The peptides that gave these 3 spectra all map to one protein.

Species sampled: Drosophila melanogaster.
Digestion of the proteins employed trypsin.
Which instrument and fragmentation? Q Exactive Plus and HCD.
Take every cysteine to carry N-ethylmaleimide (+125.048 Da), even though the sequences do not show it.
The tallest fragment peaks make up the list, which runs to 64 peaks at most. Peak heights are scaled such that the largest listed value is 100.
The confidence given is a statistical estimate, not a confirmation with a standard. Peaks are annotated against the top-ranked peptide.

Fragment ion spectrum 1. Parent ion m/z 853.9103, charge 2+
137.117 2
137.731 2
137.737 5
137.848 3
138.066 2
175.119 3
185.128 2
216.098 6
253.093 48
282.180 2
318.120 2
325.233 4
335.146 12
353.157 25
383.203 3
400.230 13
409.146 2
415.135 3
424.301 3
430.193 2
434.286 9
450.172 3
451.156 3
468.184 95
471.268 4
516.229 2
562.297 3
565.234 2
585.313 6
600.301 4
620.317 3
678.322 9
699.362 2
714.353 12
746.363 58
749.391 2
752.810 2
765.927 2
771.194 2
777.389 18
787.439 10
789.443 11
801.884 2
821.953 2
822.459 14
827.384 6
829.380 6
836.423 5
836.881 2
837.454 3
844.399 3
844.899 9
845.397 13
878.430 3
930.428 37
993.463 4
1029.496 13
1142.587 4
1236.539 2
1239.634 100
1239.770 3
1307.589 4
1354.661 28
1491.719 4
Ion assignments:
| m/z | ion |
|---|---|
| 175.12 | y1 |
| 400.23 | y3 |
| 471.27 | y4 |
| 585.31 | y5 |
| 714.35 | y6 |
| 829.38 | y7 |
| 930.43 | y8 |
| 1029.50 | y9 |
| 1142.59 | y10 |
| 1239.63 | y11 |
| 620.32 | y11++ |
| 1354.66 | y12 |
| 1491.72 | y13 |
| 746.36 | y13++ |
| 216.10 | b2 |
| 353.16 | b3 |
| 468.18 | b4 |
| 565.23 | b5 |
| 678.32 | b6 |
| 777.39 | b7 |
| 878.43 | b8 |
| 993.46 | b9 |
| 1236.54 | b11 |
| 1307.59 | b12 |
| 383.20 | y3-NH3 |
| 801.88 | y14-NH3++ |
| 335.15 | b3-H2O |
| 450.17 | b4-H2O |
| 451.16 | b4-NH3 |
| 749.39 | a7 |
| 844.90 | precursor-H2O++ |
| 845.40 | precursor-NH3++ |
| 253.09 | HD internal |
Sequence: SQHDPLVTDENAPQR
Certainty: very high, 99%

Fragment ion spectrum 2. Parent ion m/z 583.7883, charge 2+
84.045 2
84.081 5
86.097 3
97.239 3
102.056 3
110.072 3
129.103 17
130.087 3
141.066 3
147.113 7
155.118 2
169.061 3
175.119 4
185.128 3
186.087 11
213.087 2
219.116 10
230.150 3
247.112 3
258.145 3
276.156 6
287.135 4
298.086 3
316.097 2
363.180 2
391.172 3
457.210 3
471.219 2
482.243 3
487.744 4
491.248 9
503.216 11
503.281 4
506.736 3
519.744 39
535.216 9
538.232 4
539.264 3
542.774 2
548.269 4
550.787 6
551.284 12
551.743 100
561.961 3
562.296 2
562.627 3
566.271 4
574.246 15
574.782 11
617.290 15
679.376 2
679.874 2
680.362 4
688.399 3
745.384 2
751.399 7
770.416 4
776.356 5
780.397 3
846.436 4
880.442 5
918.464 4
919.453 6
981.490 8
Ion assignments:
| m/z | ion |
|---|---|
| 147.11 | y1 |
| 276.16 | y2 |
| 680.36 | y5 |
| 751.40 | y6 |
| 880.44 | y7 |
| 981.49 | y8 |
| 491.25 | y8++ |
| 548.27 | y9++ |
| 186.09 | b2 |
| 287.14 | b3 |
| 129.10 | y1-H2O |
| 130.09 | y1-NH3 |
| 258.15 | y2-H2O |
| 482.24 | y8-H2O++ |
| 539.26 | y9-H2O++ |
| 169.06 | b2-NH3 |
| 574.78 | precursor-H2O++ |
| 84.05 | E-H2O immonium |
| 84.08 | K-NH3 immonium |
| 102.06 | E immonium |
Sequence: ANTEAFKEEK
Certainty: very high, 99%

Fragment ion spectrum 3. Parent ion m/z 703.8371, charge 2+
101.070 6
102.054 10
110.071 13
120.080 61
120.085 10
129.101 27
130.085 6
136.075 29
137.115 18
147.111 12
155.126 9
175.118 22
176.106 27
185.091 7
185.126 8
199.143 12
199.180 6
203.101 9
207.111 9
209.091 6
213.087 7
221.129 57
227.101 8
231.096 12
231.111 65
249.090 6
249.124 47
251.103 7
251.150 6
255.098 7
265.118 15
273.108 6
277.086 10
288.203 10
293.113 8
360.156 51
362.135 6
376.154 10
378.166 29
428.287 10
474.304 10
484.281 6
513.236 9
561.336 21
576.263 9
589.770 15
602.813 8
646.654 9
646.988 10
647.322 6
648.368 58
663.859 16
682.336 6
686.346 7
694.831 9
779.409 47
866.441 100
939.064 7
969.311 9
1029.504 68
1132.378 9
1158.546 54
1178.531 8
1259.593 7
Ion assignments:
| m/z | ion |
|---|---|
| 175.12 | y1 |
| 288.20 | y2 |
| 474.30 | y4 |
| 561.34 | y5 |
| 648.37 | y6 |
| 779.41 | y7 |
| 866.44 | y8 |
| 1029.50 | y9 |
| 1158.55 | y10 |
| 1259.59 | y11 |
| 249.12 | b2 |
| 378.17 | b3 |
| 231.11 | b2-H2O |
| 360.16 | b3-H2O |
| 221.13 | a2 |
| 694.83 | precursor-H2O++ |
| 203.10 | TE-CO internal |
| 213.09 | TE-H2O internal |
| 231.10 | TE internal |
| 251.10 | YS internal |
| 265.12 | EY-CO internal |
| 293.11 | EY internal |
| 102.05 | E immonium |
| 120.08 | F immonium |
| 136.08 | Y immonium |
Sequence: FTEYSMSSSVIR
Certainty: very high, 99%

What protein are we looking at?
Protein LTV1 homolog (LTV1, Q7KN79).

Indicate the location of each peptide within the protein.
SQHDPLVTDENAPQR (23-37), FTEYSMSSSVIR (232-243), ANTEAFKEEK (464-473).

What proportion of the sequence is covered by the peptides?
They cover 8% of the protein, 37 of its 493 residues.